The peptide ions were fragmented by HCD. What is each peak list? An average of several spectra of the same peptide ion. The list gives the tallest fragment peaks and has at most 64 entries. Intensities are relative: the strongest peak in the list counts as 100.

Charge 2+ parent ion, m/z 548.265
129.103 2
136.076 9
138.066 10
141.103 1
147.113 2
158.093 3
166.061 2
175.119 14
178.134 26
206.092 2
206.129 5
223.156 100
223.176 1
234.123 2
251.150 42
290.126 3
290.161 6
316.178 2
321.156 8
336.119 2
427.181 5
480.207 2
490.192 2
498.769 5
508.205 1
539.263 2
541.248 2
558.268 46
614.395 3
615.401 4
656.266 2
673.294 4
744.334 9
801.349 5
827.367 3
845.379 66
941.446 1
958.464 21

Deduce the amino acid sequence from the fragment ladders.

For precursor m/z 548.265 and charge 2+: neutral mass 1094.515 Da.

From the C-terminus, the y series, with water plus one proton (19.018) as its origin:
y1 175.119: +156.101 = R
y? 558.268: +383.149 = an unread stretch
y? 673.294: +115.026 = D
y? 744.334: +71.040 = A
y? 845.379: +101.045 = T
y? 958.464: +113.085 = L/I
From the end of the y ladder to the whole peptide (MH+): 137.06 = H

That gives HLTAD(383.149 Da)R; these steps do not settle the rest. Mass does not tell L from I, so L stands for either.

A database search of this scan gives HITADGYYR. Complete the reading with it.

- GYY: calculated 383.148, observed 383.149
Its calculated mass is 1094.515 Da, and the precursor gives 1094.515.

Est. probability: 0.99
Matched peaks:
  136.076 imm(Y)
  158.093 y1-NH3
  175.119 y1
  223.156 a2
  251.150 b2
  321.156 y2-NH3
  336.119 int(DGY)
  539.263 prec-H2O^2
  558.268 y4
  656.266 y5-NH3
  673.294 y5
  744.334 y6
  827.367 y7-H2O
  845.379 y7
  941.446 y8-NH3
  958.464 y8